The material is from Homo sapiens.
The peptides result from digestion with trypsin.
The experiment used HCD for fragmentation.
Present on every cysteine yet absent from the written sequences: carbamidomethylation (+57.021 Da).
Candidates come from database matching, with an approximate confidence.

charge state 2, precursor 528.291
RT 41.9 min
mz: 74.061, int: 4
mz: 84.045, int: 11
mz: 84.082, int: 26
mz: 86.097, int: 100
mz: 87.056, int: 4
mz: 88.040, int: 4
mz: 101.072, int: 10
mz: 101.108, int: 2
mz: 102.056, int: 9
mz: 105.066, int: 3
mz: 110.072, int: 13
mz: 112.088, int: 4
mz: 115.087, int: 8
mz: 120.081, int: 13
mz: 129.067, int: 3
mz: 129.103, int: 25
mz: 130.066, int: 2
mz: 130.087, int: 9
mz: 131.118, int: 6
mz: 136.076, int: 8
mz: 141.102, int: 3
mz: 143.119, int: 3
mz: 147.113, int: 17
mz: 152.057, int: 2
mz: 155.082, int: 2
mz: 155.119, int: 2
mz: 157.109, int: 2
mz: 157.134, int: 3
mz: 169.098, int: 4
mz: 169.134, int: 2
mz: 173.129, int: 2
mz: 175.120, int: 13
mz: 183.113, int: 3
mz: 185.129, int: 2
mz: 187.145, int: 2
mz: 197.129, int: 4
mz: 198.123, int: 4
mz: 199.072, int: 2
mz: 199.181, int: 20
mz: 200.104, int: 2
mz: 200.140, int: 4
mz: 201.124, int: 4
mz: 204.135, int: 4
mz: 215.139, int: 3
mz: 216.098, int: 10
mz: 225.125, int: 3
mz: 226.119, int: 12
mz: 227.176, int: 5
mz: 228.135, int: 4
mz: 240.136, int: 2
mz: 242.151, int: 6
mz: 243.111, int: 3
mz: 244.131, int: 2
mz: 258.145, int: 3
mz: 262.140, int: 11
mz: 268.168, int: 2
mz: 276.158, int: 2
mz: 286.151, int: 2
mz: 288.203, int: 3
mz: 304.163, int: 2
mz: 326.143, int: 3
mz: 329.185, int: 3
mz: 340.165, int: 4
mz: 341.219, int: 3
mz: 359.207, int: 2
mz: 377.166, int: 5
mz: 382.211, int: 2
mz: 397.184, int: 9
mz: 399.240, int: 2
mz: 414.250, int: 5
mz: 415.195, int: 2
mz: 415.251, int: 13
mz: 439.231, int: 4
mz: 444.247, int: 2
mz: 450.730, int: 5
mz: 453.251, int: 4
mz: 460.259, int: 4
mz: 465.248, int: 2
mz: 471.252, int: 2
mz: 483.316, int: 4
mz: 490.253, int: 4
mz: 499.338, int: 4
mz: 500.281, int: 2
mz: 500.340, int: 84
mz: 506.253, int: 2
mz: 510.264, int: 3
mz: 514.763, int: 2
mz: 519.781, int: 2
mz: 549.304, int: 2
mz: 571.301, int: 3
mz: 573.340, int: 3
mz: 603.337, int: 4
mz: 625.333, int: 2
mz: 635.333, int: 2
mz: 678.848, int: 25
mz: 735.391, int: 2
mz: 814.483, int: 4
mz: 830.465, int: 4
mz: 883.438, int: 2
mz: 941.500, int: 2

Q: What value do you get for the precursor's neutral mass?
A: 1054.567 Da; that is (m/z − 1.00728) times 2.

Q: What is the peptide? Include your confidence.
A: {"PQNLLIDDK": "99%"}

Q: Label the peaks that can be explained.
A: y1 = 147.113, y2 = 262.140, y3 = 377.166, y4 = 490.253, y5 = 603.337, y7 = 830.465, b2 = 226.119, b3 = 340.165, b4 = 453.251, y1-H2O = 129.103, y1-NH3 = 130.087, y2-H2O = 244.131, y8-NH3 = 941.500, y8-NH3²⁺ = 471.252, b5-NH3 = 549.304, a2 = 198.123, p-NH3²⁺ = 519.781, internal-NLL = 341.219, immonium Q-NH3 = 84.045, immonium K-NH3 = 84.082, immonium L/I = 86.097, immonium N = 87.056, immonium D = 88.040, immonium Q = 101.072, immonium K = 101.108

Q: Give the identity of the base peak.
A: m/z 86.097: immonium L/I, the immonium ion of leucine or isoleucine.

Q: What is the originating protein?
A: Cyclin-dependent kinase 1 (CDK1, P06493), residues 131 to 139.

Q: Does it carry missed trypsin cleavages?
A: No, none.

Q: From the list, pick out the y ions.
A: y1, y2, y3, y4, y5 and y7.